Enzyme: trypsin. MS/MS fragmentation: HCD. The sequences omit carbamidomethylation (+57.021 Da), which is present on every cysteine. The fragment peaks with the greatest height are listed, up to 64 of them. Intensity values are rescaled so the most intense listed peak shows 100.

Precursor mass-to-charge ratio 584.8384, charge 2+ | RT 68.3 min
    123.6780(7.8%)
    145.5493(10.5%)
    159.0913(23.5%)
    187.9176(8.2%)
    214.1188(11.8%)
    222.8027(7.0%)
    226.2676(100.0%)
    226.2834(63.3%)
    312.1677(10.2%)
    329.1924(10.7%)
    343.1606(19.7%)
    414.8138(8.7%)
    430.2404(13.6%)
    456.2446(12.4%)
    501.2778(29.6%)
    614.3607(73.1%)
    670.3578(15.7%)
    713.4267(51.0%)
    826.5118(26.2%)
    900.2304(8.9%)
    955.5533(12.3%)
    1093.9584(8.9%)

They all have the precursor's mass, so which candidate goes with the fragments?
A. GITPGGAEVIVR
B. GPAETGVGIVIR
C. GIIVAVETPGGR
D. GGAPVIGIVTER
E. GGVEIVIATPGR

E (GGVEIVIATPGR).

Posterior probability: 0.99
Ion assignments:
mz,ion
214.1188,b3
312.1677,y3-NH3
329.1924,y3
343.1606,b4
430.2404,y4
456.2446,b5
501.2778,y5
614.3607,y6
713.4267,y7
826.5118,y8
955.5533,y9